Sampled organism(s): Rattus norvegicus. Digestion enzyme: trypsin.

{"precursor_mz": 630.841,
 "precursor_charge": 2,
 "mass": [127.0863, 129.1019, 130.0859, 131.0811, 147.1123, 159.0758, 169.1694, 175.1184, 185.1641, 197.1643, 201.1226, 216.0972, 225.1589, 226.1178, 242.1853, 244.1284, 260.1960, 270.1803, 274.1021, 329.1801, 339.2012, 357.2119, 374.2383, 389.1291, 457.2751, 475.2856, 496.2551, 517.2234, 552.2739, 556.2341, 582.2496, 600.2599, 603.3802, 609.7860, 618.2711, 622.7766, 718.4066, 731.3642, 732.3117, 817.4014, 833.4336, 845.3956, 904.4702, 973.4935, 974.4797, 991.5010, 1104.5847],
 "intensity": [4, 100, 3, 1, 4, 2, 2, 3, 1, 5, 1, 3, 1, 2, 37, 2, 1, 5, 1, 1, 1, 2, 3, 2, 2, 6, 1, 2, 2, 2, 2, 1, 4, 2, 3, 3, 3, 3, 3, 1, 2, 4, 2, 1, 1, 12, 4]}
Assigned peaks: 147.1123 y1 +K; 260.1960 y2 +I; 374.2383 y3 +N; 475.2856 y4 +T; 603.3802 y5 +K; 718.4066 y6 +D; 833.4336 y7 +D; 904.4702 y8 +A; 991.5010 y9 +S; 496.2551 y9^2+; 1104.5847 y10 +L; 270.1803 b2 +(+57.02)-VL; 357.2119 b3 +S; 130.0859 y1-17; 457.2751 y4-18; 973.4935 y9-18; 974.4797 y9-17; 339.2012 b3-18; 129.1019 a1; 242.1853 a2; 131.0811 internal SA-28; 159.0758 internal SA; 201.1226 internal LS; 216.0972 internal TN; 244.1284 internal DK; 274.1021 internal SAD; 329.1801 internal TNI; 389.1291 internal SADD
Candidate: (+57.02)-VLSADDKTNIK
ID confidence: 90%
PTMs: carbamidomethylation on the N-terminus
Formula: C53H93N15O20
Intensity explained: 82%
Bonds covered: 10 of 10
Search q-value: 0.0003